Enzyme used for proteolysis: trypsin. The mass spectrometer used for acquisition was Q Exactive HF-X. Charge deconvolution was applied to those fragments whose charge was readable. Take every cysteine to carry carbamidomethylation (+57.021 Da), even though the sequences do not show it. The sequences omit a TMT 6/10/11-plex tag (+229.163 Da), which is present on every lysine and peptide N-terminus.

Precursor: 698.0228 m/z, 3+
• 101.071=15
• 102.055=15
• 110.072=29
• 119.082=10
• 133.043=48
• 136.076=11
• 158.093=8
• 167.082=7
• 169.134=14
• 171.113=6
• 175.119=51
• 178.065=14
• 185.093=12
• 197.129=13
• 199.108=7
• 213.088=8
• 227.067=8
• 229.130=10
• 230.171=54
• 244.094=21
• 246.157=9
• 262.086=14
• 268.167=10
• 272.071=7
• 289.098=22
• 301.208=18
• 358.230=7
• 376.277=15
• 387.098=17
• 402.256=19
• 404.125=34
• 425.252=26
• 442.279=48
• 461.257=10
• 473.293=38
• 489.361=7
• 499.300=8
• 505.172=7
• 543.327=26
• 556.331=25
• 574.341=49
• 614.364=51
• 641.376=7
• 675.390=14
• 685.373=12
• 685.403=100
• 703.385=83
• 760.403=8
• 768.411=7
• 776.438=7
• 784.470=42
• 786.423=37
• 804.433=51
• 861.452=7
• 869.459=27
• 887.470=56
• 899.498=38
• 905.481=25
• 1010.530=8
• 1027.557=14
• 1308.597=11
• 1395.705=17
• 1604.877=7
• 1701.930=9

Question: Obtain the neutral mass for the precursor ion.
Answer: 2091.047 Da, the result of (m/z minus 1.00728) times 3.

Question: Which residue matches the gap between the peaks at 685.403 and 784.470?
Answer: The residue matching the gap of 99.067 is valine (V), residue mass 99.068.

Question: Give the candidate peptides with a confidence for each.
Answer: ATATETTCQDVAATPVAR (secure, 99%)

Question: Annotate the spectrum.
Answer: {"y7": 685.403, "b5": 703.385, "b7-H2O": 887.470, "intact tag": 230.171, "y6": 614.364, "y1": 175.119, "b6": 804.433, "b4": 574.341, "y4": 442.279, "Imm-C(cam)": 133.043, "y8": 784.470, "y9": 899.498, "b3": 473.293, "b6-H2O": 786.423, "int. CQD": 404.125, "y5": 543.327, "y4-NH3": 425.252, "b7": 905.481, "b4-H2O": 556.331, "int. CQ": 289.098, "int. QD": 244.094, "b2": 402.256, "b1": 301.208, "Imm-E": 102.055, "Imm-Q": 101.071, "y10": 1027.557, "int. PV-CO": 169.134, "a5": 675.390, "int. TC": 262.086, "int. PV": 197.129, "b5-H2O": 685.373, "b10": 1308.597, "int. PVA": 268.167, "y2-NH3": 229.130, "y2": 246.157, "y10-NH3": 1010.530, "y1-NH3": 158.093, "a6": 776.438, "int. TCQD": 505.172, "int. TP": 199.108, "int. VA": 171.113}

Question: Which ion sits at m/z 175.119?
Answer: The peak at m/z 175.119 is y1: the last residue (R), charge 1+.

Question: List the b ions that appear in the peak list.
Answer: b1, b2, b3, b4, b5, b6, b7 and b10.

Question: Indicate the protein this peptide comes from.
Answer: Large ribosomal subunit protein mL65 (MRPS30, Q9NP92), residues 26 to 43.

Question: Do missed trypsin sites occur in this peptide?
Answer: The peptide contains none.